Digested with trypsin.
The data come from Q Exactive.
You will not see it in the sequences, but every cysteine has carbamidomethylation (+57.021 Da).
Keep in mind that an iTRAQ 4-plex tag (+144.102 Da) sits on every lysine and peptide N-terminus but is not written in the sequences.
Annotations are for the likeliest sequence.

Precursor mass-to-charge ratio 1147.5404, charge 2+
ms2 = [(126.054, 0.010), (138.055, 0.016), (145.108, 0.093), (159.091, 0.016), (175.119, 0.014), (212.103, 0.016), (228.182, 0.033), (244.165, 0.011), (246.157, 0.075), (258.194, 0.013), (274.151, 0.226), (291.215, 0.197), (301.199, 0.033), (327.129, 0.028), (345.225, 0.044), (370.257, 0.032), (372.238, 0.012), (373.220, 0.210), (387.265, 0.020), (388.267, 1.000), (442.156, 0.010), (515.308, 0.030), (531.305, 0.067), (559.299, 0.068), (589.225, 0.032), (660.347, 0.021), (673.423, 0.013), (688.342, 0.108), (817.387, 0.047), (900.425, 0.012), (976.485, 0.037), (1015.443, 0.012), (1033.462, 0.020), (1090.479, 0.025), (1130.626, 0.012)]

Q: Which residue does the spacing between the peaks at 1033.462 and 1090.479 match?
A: The gap equals 57.017 and corresponds to glycine (G), which has a residue mass of 57.021.

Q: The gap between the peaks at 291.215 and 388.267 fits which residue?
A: The residue mass of proline (P) is 97.053, which matches the gap of 97.052.

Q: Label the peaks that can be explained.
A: 291.22 [y1], 388.27 [y2], 976.49 [y7], 274.15 [b1], 373.22 [b2], 559.30 [b3], 688.34 [b4], 817.39 [b5], 1033.46 [b7], 1090.48 [b8], 370.26 [y2-18], 900.43 [b6-18], 1015.44 [b7-18], 246.16 [a1], 345.23 [a2], 531.31 [a3], 660.35 [a4], 212.10 [int(PN)], 327.13 [int(DPN)], 442.16 [int(DPND)], 589.23 [int(PNDFD)], 159.09 [immonium W], 145.11 [intact tag]

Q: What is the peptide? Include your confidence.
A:
* EVWEETDGLDPNDFDPK | 99%

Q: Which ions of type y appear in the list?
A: y1, y2 and y7.

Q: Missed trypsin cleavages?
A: Count: 0.

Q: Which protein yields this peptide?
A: Nucleobindin-2 (Nucb2, P81117), residues 231 to 247.

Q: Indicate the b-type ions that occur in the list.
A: b1, b2, b3, b4, b5, b7 and b8.